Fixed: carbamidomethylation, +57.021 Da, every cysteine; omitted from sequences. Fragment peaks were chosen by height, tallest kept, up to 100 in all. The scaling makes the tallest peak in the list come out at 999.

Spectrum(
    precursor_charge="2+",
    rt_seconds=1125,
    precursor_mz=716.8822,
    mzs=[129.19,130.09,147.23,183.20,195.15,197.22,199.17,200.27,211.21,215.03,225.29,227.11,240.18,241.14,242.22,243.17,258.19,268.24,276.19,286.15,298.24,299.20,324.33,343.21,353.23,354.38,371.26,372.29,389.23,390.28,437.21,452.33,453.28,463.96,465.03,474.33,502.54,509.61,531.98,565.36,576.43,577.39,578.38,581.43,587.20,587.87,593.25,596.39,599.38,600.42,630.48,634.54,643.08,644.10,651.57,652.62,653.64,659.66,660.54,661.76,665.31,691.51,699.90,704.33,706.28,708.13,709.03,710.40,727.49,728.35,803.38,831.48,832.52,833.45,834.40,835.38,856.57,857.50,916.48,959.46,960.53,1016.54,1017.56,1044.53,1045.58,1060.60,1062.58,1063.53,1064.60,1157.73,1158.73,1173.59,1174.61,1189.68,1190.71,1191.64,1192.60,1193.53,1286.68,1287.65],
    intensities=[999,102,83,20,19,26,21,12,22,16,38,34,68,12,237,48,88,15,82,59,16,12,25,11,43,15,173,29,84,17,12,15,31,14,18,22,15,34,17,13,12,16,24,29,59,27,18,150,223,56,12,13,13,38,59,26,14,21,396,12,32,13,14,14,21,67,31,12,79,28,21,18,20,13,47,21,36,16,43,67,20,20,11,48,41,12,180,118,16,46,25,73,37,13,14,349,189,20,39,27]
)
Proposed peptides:
- LQEMAGKRSGVEK	highly likely, 90%
- QLTRREMEIEK	less likely, 10%
Another sequence also explains some of the peaks.
Monoisotopic mass: 1431.7504 Da
Share of listed intensity explained: 60%
Peak identities, taking the likeliest candidate: {"129.19": "y1-H2O", "147.23": "y1", "225.29": "b2-NH3", "242.22": "b2", "258.19": "y2-H2O", "276.19": "y2", "353.23": "b3-H2O", "371.26": "b3", "372.29": "b3 13C", "474.33": "a4", "596.39": "y11++", "660.54": "y12++", "1044.53": "y10-H2O", "1062.58": "y10", "1063.53": "y10 13C", "1157.73": "b11", "1158.73": "b11 13C", "1173.59": "y11-H2O", "1191.64": "y11", "1192.60": "y11 13C", "1286.68": "b12", "1287.65": "b12 13C"}

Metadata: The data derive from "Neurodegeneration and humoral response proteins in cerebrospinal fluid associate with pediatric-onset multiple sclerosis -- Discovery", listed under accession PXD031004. Organism: Homo sapiens. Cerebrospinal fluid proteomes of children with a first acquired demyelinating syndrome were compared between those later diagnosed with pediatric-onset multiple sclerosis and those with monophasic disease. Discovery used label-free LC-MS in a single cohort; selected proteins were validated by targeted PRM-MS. Conditions of this sample: material: cerebrospinal fluid; time: first demyelinating attack. Cleavage enzyme: trypsin. The experiment used Orbitrap Fusion as its mass spectrometer. MS2 resolution: low (0.5 m/z tolerance).